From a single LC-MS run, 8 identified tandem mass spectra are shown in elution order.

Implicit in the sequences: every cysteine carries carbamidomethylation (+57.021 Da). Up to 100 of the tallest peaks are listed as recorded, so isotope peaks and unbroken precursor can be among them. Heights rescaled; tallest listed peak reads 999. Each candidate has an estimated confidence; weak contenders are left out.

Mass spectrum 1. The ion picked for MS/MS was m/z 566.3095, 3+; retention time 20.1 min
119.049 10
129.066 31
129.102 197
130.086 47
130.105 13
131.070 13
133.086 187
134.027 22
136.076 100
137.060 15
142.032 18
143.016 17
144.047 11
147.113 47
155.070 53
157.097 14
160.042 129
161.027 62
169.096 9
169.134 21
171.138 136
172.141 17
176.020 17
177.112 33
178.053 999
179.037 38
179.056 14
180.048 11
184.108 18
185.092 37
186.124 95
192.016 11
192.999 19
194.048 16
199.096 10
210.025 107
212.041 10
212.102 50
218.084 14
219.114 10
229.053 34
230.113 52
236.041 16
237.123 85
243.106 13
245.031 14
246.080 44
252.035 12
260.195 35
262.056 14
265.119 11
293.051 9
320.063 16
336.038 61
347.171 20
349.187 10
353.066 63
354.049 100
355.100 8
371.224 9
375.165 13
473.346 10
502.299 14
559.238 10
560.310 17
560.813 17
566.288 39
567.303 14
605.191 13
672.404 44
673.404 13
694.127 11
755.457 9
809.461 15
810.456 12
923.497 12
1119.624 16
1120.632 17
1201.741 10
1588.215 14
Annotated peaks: {"129.066": "b2", "129.102": "y1-H2O", "130.086": "y1-NH3", "130.105": "y1-H2O M+1", "136.076": "imm. Y", "147.113": "y1", "212.102": "b3-H2O", "230.113": "b3", "260.195": "y2", "371.224": "y3-NH3", "375.165": "b4-H2O", "502.299": "y4", "560.310": "y10^2", "560.813": "y10^2 M+1", "672.404": "y6", "673.404": "y6 M+1", "809.461": "y7", "923.497": "y8", "1119.624": "y10", "1120.632": "y10 M+1"}
Top hit: GATYGKPVNHGINQLK [0.90]
Molecular formula: C75H121N23O22; Precursor mass error: +0.6 ppm; Bonds covered: 9 of 15; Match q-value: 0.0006; Measured neutral mass: 1695.907 Da

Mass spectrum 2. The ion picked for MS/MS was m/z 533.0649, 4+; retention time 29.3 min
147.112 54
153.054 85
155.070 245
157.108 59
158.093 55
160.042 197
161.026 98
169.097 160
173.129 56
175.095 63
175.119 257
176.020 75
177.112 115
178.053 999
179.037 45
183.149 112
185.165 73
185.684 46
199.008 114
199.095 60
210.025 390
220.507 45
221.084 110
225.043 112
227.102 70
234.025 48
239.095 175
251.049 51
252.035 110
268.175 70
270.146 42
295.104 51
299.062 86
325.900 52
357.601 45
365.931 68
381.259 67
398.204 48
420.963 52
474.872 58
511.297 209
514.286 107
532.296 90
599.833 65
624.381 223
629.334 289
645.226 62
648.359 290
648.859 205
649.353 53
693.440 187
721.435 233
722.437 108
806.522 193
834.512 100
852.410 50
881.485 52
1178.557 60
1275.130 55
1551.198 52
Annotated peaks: {"157.108": "y1-H2O", "158.093": "y1-NH3", "175.119": "y1", "268.175": "b2-NH3", "270.146": "int. PAT", "398.204": "int. PATQ", "511.297": "b4", "599.833": "y12^2", "629.334": "y7", "648.359": "y13^2", "648.859": "y13^2 M+1", "693.440": "a6", "721.435": "b6", "722.437": "b6 M+1", "806.522": "a7", "834.512": "b7", "881.485": "y9-NH3"}
Top hit: KRPEPILPATQIRPSGVGGR [0.90]
Molecular formula: C93H161N31O26; Precursor mass error: +3.6 ppm; Bonds covered: 6 of 19; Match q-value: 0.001; Measured neutral mass: 2128.230 Da

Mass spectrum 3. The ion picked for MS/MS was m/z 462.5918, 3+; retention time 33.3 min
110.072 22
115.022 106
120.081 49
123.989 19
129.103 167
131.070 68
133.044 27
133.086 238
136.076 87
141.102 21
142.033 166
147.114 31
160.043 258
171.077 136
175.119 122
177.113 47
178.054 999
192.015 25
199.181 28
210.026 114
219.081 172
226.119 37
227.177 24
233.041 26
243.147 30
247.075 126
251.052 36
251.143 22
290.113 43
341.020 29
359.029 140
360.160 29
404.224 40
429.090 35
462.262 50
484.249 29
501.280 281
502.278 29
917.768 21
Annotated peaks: {"175.119": "y1", "219.081": "a2", "247.075": "b2", "251.143": "y5^2", "360.160": "b3", "404.224": "y4", "484.249": "y5-NH3", "501.280": "y5", "502.278": "y5 M+1"}
Top hit: DMLLANKVPASAR [0.90]
Molecular formula: C59H104N18O18S; Precursor mass error: +2.8 ppm; Bonds covered: 5 of 12; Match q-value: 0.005; Measured neutral mass: 1384.754 Da

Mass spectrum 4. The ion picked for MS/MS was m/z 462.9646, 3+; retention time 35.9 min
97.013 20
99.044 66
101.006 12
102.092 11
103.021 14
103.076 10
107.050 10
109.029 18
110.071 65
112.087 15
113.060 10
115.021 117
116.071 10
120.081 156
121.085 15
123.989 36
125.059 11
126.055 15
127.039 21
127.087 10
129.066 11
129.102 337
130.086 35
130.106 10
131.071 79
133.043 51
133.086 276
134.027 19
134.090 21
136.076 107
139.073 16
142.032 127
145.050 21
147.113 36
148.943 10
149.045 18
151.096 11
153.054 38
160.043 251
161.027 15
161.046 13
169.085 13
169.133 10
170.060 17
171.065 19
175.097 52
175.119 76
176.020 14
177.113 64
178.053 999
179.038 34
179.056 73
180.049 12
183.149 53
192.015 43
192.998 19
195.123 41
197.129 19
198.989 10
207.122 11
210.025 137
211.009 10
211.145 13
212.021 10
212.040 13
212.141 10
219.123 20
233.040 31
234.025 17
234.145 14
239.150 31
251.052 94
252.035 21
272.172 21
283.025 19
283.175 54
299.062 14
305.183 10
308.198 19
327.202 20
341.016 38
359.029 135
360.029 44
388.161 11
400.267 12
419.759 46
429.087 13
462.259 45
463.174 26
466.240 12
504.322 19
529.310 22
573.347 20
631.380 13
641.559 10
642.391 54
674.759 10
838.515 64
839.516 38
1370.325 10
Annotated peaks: {"112.087": "imm. R-NH3", "175.119": "y1", "272.172": "y2", "400.267": "y3", "419.759": "y7^2", "529.310": "y4", "642.391": "y5", "838.515": "y7", "839.516": "y7 M+1"}
Top hit: KLPPLPVIEKPR [0.90]
Molecular formula: C66H115N17O15; Precursor mass error: -2.8 ppm; Bonds covered: 6 of 11; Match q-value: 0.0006; Measured neutral mass: 1385.872 Da

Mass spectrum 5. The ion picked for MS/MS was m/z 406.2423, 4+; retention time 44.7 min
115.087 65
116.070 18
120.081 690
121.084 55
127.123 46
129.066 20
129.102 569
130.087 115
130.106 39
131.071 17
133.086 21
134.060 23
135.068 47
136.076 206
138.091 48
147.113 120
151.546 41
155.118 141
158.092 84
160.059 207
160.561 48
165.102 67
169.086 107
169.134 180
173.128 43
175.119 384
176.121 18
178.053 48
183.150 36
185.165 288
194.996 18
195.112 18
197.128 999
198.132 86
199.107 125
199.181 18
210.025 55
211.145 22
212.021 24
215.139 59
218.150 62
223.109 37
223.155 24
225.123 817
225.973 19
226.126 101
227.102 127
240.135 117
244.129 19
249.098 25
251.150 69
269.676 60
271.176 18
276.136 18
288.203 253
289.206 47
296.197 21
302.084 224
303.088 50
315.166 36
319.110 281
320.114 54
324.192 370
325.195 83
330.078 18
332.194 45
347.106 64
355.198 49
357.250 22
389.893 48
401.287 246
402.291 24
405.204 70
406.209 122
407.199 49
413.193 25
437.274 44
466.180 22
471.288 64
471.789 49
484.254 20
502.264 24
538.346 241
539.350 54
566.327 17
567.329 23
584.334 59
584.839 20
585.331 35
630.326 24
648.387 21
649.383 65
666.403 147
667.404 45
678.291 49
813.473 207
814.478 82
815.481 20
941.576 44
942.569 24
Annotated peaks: {"120.081": "imm. F", "121.084": "imm. F M+1", "158.092": "y1-NH3", "175.119": "y1", "176.121": "y1 M+1", "183.150": "int. IP-CO", "199.107": "int. PE-CO", "211.145": "int. IP", "215.139": "a2", "223.155": "int. HI-CO", "225.123": "b2-H2O", "226.126": "b2-H2O M+1", "227.102": "int. PE", "251.150": "int. HI", "269.676": "y4^2", "271.176": "y2-NH3", "276.136": "int. FQ", "288.203": "y2", "289.206": "y2 M+1", "324.192": "b3-H2O", "325.195": "b3-H2O M+1", "355.198": "int. PEK", "389.893": "y9^3", "401.287": "y3", "402.291": "y3 M+1", "413.193": "int. FQH", "437.274": "b4-H2O", "471.288": "y7^2", "471.789": "y7^2 M+1", "502.264": "int. PEKF", "538.346": "y4", "539.350": "y4 M+1", "584.334": "y9^2", "584.839": "y9^2 M+1", "630.326": "int. PEKFQ", "649.383": "y5-NH3", "666.403": "y5", "667.404": "y5 M+1", "813.473": "y6", "814.478": "y6 M+1", "815.481": "y6 M+2", "941.576": "y7"}
Top hit: [Acetyl]-SLVIPEKFQHILR [0.99]
Molecular formula: C76H124N20O19; Precursor mass error: +3.0 ppm; Bonds covered: 8 of 12; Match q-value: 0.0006; Measured neutral mass: 1620.940 Da

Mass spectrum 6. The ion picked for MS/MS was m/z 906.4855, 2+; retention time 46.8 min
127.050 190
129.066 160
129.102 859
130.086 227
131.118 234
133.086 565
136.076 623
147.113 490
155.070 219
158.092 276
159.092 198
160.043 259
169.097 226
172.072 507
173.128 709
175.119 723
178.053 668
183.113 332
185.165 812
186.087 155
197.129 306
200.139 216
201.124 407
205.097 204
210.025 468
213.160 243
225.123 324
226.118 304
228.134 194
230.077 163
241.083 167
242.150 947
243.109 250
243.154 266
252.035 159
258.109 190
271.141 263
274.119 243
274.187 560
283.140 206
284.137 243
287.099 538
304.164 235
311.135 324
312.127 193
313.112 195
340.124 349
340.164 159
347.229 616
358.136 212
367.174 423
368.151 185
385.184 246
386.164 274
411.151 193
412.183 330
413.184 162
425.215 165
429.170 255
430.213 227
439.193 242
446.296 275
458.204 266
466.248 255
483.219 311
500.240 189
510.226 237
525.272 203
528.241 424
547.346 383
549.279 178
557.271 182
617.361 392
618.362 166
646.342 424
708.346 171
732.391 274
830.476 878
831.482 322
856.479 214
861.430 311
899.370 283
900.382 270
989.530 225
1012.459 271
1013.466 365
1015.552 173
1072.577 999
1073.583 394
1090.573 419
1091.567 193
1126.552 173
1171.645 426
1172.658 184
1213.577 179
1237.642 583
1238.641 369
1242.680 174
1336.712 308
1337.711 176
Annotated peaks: {"129.102": "y1-H2O", "130.086": "y1-NH3", "147.113": "y1", "159.092": "imm. W", "185.165": "a2", "213.160": "b2", "347.229": "y3", "446.296": "y4", "547.346": "y5", "830.476": "y7", "831.482": "y7 M+1", "1015.552": "y9", "1072.577": "y10", "1073.583": "y10 M+1", "1171.645": "y11", "1172.658": "y11 M+1", "1242.680": "y12"}
Top hit: IVGGGDAAVGGQPWTVSLK [0.99]
Molecular formula: C81H130N22O25; Precursor mass error: -0.7 ppm; Bonds covered: 10 of 18; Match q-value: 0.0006; Measured neutral mass: 1810.956 Da

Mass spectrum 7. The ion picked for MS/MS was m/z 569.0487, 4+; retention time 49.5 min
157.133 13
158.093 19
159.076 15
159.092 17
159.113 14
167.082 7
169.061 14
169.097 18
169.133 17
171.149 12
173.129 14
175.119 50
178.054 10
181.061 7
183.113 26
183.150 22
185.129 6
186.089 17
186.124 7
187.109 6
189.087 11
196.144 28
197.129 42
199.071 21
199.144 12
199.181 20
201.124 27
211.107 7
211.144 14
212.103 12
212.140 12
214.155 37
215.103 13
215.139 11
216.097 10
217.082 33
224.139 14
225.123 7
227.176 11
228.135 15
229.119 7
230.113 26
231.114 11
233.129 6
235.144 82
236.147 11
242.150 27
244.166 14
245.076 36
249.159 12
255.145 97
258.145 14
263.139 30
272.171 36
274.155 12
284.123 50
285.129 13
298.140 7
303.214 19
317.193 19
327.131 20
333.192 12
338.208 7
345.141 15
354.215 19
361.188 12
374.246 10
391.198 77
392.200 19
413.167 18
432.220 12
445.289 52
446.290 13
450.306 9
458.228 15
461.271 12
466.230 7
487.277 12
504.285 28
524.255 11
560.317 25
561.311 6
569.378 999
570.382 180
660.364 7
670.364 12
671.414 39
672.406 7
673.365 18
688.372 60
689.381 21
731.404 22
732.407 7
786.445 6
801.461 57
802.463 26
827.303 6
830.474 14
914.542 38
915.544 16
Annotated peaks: {"235.144": "a2", "236.147": "a2 M+1", "263.139": "b2", "284.123": "int. PAD", "285.129": "int. PAD M+1", "303.214": "y2", "327.131": "int. DTQ-H2O", "345.141": "int. DTQ", "374.246": "y3", "391.198": "b3", "392.200": "b3 M+1", "413.167": "int. PADE", "445.289": "y4", "446.290": "y4 M+1", "458.228": "int. DTQL", "504.285": "b4", "560.317": "y5", "670.364": "y6-H2O", "688.372": "y6", "689.381": "y6 M+1", "801.461": "y7", "802.463": "y7 M+1", "914.542": "y8", "915.544": "y8 M+1"}
Top hit: YVQLPADEVDTQLLQDAARK [0.99]
Molecular formula: C99H161N27O34; Precursor mass error: -1.9 ppm; Bonds covered: 10 of 19; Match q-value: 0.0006; Measured neutral mass: 2272.166 Da

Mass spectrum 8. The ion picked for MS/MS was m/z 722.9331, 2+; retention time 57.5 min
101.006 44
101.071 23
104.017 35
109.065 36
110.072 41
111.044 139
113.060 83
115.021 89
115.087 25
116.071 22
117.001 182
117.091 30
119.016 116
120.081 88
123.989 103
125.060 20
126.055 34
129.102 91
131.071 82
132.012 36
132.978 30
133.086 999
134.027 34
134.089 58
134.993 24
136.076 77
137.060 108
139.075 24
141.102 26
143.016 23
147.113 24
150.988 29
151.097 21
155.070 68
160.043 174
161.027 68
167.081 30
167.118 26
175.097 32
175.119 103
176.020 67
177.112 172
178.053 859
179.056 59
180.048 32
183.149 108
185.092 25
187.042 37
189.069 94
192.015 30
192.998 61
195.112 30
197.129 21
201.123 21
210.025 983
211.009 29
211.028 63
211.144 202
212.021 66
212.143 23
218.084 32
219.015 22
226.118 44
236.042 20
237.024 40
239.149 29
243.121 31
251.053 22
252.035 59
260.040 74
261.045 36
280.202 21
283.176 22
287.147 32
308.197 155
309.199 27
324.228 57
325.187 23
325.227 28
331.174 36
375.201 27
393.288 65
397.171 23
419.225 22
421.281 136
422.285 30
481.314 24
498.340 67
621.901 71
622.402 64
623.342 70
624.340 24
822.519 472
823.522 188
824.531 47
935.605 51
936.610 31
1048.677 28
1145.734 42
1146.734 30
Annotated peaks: {"101.071": "imm. Q", "175.119": "y1", "397.171": "b4", "481.314": "y4-NH3", "498.340": "y4", "621.901": "y11^2", "622.402": "y11^2 M+1", "623.342": "b6", "624.340": "b6 M+1", "822.519": "y7", "823.522": "y7 M+1", "824.531": "y7 M+2", "935.605": "y8", "936.610": "y8 M+1", "1048.677": "y9", "1145.734": "y10", "1146.734": "y10 M+1"}
Top hit: SDPPLLPQVPILR [0.90]
Molecular formula: C67H113N17O18; Precursor mass error: +4.6 ppm; Bonds covered: 7 of 12; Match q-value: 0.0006; Measured neutral mass: 1443.852 Da

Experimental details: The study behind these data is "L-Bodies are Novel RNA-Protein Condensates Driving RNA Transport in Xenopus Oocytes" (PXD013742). Taxonomy: Xenopus laevis. Recorded for this sample: material: oocyte lysate, cross-linked, size-exclusion void-volume fractions; time: stage II oocyte. For digestion, trypsin was used. The measurements were made on Q Exactive.